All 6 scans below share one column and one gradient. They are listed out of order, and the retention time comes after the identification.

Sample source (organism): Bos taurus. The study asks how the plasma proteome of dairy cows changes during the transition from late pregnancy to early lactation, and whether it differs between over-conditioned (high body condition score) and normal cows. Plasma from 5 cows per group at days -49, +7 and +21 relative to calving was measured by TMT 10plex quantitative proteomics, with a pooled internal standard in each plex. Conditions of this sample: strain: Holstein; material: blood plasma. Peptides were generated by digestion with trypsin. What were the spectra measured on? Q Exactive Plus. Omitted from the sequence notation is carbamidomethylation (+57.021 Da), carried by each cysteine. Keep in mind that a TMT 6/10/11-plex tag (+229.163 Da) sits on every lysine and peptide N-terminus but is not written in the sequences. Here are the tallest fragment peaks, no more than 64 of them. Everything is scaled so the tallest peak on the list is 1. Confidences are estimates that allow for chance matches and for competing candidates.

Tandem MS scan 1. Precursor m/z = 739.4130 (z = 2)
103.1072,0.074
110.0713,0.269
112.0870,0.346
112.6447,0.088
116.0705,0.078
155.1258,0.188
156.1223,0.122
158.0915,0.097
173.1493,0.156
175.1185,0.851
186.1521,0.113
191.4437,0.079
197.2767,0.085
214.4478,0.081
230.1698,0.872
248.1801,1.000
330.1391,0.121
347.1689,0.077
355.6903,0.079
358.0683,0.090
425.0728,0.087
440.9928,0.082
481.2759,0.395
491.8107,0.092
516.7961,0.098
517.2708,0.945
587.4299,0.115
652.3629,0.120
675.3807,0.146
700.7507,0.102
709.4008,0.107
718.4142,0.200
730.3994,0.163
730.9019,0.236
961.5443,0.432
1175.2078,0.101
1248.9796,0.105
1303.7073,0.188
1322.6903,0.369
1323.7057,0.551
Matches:
  KCVDAVGDR: 95%
Ion assignments:
imm(R-NH3) 112.0870
y1-NH3 158.0915
y1 175.1185
tag ion 230.1698
y3-NH3 330.1391
y3 347.1689
b4(2+) 481.2759
b5(2+) 516.7961
y5 517.2708
b1 587.4299
b8(2+) 652.3629
prec-H2O(2+) 730.3994
prec-NH3(2+) 730.9019
b4 961.5443
b8 1303.7073
tR = 40.5 min

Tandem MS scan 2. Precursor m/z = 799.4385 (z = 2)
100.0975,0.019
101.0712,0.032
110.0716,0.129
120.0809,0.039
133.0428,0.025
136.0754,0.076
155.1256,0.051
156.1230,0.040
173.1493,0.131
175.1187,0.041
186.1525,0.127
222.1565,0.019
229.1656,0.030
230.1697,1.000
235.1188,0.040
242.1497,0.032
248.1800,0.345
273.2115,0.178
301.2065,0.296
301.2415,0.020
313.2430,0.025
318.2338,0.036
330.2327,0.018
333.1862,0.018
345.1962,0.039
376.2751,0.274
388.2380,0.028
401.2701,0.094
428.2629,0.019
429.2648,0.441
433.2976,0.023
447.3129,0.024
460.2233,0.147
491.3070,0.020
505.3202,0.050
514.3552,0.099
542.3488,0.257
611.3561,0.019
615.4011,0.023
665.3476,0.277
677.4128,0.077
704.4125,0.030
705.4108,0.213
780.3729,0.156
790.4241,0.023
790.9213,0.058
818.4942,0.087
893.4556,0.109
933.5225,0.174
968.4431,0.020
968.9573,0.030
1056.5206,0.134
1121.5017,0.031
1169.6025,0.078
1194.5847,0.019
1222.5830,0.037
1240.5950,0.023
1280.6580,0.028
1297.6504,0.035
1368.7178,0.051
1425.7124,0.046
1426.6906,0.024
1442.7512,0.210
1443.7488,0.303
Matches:
  AQLYIDCEK: 99%
Ion assignments:
imm(Q) 101.0712
imm(C(cam)) 133.0428
imm(Y) 136.0754
tag ion 230.1697
internal QL 242.1497
a1 273.2115
b1 301.2065
y1 376.2751
a2 401.2701
b2 429.2648
y2 505.3202
a3 514.3552
b3 542.3488
y3 665.3476
a4 677.4128
b4 705.4108
y4 780.3729
prec-H2O(2+) 790.4241
prec-NH3(2+) 790.9213
b5 818.4942
y5 893.4556
b6 933.5225
y6 1056.5206
y7 1169.6025
b8 1222.5830
tR = 65.7 min

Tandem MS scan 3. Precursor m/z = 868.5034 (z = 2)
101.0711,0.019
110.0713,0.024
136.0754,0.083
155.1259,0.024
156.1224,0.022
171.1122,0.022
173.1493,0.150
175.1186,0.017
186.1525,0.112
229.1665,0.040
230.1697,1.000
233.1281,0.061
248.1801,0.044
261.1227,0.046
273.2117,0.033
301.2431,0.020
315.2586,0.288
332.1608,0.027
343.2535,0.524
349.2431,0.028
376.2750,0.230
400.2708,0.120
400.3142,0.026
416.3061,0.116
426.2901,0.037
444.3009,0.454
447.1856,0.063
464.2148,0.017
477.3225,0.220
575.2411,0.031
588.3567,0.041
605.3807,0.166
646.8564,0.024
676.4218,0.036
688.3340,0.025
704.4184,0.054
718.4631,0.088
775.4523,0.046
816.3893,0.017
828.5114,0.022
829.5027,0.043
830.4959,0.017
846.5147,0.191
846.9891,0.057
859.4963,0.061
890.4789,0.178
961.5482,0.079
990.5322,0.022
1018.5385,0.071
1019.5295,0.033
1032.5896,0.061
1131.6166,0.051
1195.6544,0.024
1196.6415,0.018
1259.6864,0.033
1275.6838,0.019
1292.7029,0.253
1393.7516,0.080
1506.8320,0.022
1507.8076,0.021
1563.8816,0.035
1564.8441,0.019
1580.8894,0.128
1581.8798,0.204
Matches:
  LTPYADQLQTK: 99%
Ion assignments:
imm(Q) 101.0711
imm(Y) 136.0754
tag ion 230.1697
internal PY-CO 233.1281
internal PY 261.1227
a1 315.2586
internal PYA 332.1608
b1 343.2535
y1 376.2750
a2 416.3061
b2-H2O 426.2901
b2 444.3009
internal PYAD 447.1856
y2 477.3225
internal PYADQ 575.2411
y3-NH3 588.3567
y3 605.3807
y9(2+) 646.8564
a4 676.4218
b4 704.4184
y4 718.4631
b5 775.4523
y5-H2O 828.5114
y5-NH3 829.5027
y5 846.5147
prec-H2O(2+) 859.4963
b6 890.4789
y6 961.5482
b7 1018.5385
y7 1032.5896
b8 1131.6166
y8 1195.6544
b9 1259.6864
y9-NH3 1275.6838
y9 1292.7029
y10 1393.7516
tR = 70.0 min

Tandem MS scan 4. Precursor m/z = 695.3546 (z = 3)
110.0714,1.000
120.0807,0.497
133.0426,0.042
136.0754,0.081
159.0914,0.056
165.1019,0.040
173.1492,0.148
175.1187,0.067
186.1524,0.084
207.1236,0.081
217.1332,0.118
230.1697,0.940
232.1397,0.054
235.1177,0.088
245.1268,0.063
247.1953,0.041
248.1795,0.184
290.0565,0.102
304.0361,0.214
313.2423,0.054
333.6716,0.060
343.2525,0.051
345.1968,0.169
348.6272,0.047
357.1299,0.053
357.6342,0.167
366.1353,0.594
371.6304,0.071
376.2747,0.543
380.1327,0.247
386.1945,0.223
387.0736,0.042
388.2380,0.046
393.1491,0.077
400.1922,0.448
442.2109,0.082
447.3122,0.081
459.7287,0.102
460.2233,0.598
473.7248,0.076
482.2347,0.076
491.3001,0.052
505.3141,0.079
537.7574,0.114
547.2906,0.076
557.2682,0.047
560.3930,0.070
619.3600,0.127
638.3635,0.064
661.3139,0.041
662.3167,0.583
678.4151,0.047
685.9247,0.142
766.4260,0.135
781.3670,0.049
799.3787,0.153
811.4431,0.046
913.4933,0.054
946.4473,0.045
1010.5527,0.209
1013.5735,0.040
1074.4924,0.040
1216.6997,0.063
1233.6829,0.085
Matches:
  TSEDHFQPFFNEK: 99%
Ion assignments:
imm(H) 110.0714
imm(F) 120.0807
internal PF-CO 217.1332
tag ion 230.1697
internal PF 245.1268
y1 376.2747
b5(2+) 400.1922
b6(2+) 473.7248
y2 505.3141
b7(2+) 537.7574
b3 547.2906
y3 619.3600
b4 662.3167
y4 766.4260
b5-H2O 781.3670
b5 799.3787
y5 913.4933
b6 946.4473
y6 1010.5527
b7 1074.4924
tR = 69.6 min

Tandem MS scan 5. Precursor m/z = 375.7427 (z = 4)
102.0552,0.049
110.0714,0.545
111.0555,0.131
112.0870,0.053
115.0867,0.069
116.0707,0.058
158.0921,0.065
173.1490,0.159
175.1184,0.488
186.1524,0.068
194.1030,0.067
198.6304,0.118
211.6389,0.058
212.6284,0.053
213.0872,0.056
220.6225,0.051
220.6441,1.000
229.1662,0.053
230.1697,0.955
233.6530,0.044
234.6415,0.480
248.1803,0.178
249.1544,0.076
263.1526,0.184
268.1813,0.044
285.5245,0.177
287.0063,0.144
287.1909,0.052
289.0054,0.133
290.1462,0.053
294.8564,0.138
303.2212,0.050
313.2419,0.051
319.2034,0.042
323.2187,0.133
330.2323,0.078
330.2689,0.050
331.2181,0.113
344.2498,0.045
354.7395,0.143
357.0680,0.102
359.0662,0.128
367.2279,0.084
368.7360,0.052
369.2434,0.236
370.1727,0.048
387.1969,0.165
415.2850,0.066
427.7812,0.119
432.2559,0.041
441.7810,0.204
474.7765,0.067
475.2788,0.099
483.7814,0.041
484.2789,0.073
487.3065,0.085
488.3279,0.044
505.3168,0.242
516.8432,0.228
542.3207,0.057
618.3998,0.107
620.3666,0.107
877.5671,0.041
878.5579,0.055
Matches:
  THGKIEK: 98%
Ion assignments:
imm(E) 102.0552
imm(H) 110.0714
tag ion 230.1697
b2(2+) 234.6415
b3(2+) 263.1526
b4(3+) 294.8564
a1 303.2212
b1 331.2181
b4(2+) 441.7810
y2-H2O 487.3065
y4(2+) 488.3279
y2 505.3168
y5(2+) 516.8432
y3 618.3998
tR = 36.0 min

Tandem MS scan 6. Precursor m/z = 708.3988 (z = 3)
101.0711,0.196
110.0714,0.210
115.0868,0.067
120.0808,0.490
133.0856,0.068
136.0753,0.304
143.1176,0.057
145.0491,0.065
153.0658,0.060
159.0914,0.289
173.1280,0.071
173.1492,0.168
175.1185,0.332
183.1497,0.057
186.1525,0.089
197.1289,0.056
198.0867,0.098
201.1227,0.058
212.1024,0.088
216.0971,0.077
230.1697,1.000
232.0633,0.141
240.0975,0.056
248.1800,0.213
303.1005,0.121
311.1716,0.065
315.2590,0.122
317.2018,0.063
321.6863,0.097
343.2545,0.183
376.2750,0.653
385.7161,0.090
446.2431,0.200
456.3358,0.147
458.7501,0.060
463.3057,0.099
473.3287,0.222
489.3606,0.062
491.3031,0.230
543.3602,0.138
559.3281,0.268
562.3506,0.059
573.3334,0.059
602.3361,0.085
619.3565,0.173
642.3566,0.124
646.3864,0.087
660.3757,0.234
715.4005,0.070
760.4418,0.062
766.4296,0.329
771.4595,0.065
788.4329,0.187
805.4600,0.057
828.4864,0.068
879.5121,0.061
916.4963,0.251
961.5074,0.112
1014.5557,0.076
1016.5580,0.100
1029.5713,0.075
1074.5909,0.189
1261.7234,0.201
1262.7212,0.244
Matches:
  SELTQQLNTLFQDK: 99%
Ion assignments:
imm(Q) 101.0711
imm(F) 120.0808
tag ion 230.1697
b1 317.2018
y1 376.2750
b2 446.2431
y2 491.3031
b3 559.3281
y3-NH3 602.3361
y3 619.3565
b4 660.3757
a5 760.4418
y4 766.4296
b5 788.4329
y5 879.5121
b6 916.4963
b7 1029.5713
Likely also present: ILWESASLLR (2+, m/z 708.92): y1 175.1185, b2 456.3358, y6 646.3864, b4 771.4595, y8 961.5074, b7 1016.5580, y9 1074.5909
tR = 94.1 min